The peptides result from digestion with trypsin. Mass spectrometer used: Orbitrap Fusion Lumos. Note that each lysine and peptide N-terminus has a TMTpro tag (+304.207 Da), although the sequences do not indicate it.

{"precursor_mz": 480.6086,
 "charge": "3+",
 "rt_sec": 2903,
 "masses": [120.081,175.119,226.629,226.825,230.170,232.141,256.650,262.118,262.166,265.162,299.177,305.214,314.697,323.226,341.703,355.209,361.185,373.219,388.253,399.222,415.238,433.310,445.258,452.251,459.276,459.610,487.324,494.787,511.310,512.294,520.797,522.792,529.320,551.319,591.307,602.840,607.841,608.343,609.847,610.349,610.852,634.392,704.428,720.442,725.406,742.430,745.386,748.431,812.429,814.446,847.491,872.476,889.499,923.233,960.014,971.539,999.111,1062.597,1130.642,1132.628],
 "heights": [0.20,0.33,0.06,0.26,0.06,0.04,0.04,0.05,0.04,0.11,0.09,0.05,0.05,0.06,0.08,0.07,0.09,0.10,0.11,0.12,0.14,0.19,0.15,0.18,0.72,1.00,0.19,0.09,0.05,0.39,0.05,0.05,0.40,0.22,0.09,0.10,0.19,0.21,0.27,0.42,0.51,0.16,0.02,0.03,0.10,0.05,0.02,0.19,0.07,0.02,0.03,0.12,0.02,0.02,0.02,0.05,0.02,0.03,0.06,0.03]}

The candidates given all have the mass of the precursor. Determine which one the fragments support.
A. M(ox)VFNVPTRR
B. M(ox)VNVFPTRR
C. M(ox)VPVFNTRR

Which one? A, M(ox)VFNVPTRR. Number of matched b and y ions: 11 for A, 8 for B and 6 for C.

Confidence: 99%
Annotated peaks:
175.12 y1
529.32 y4
265.16 y4++
314.70 y5++
742.43 y6
889.50 y7
445.26 y7++
494.79 y8++
452.25 b1
551.32 b2
812.43 b4
415.24 y3-NH3
511.31 y4-H2O
512.29 y4-NH3
256.65 y4-NH3++
725.41 y6-NH3
872.48 y7-NH3
971.54 y8-NH3
634.39 b3-CH4SO
748.43 b4-CH4SO
459.28 p-CH4SO+++
355.21 int. PTR
361.19 int. VFN
120.08 immonium F
305.21 intact tag
459.61 p-CH4SO+++ isotope